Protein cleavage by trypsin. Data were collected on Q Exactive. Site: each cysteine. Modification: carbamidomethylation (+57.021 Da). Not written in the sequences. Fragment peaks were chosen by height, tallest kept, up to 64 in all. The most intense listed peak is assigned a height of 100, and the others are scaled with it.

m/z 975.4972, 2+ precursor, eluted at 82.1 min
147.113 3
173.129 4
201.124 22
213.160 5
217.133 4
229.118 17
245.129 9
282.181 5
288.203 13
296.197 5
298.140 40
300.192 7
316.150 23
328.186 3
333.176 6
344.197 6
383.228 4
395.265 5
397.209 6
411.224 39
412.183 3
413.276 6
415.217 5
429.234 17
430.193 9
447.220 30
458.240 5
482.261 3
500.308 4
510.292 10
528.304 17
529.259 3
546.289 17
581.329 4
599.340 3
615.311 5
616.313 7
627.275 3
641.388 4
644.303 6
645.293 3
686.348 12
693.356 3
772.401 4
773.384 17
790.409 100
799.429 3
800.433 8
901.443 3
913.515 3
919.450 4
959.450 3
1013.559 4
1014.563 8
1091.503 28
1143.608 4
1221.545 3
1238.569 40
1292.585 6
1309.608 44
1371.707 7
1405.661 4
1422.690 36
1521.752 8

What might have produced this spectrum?
DLSLVLAFDGEPFVNGEK 0.99

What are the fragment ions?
[(790.409, "y7"), (1309.608, "y12"), (298.140, "b3-H2O"), (1238.569, "y11"), (411.224, "b4-H2O"), (1422.690, "y13"), (447.220, "y4"), (1091.503, "y10"), (316.150, "b3"), (201.124, "a2"), (229.118, "b2"), (773.384, "y7-NH3"), (546.289, "y5"), (528.304, "b5"), (429.234, "b4"), (510.292, "b5-H2O"), (245.129, "int. PF"), (430.193, "y4-NH3"), (1521.752, "y14"), (300.192, "int. SLV"), (333.176, "y3"), (344.197, "int. PFV"), (644.303, "int. PFVNGE"), (413.276, "int. LSLV"), (1292.585, "y12-NH3"), (458.240, "int. PFVN"), (282.181, "int. SLV-H2O"), (213.160, "int. LV"), (919.450, "y8"), (500.308, "a5"), (1405.661, "y13-NH3"), (772.401, "y7-H2O"), (217.133, "int. PF-CO"), (641.388, "b6"), (529.259, "y5-NH3"), (901.443, "y8-H2O"), (959.450, "y9-NH3"), (1221.545, "y11-NH3"), (693.356, "y6"), (147.113, "y1")]

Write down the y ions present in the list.
y1, y3, y4, y5, y6, y7, y8, y10, y11, y12, y13 and y14.

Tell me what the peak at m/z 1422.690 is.
The identity of the m/z 1422.690 peak is y13: the last 13 residues (LAFDGEPFVNGEK), charge 1+.

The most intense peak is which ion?
For m/z 790.409, the assignment is y7: the last 7 residues (PFVNGEK), charge 1+.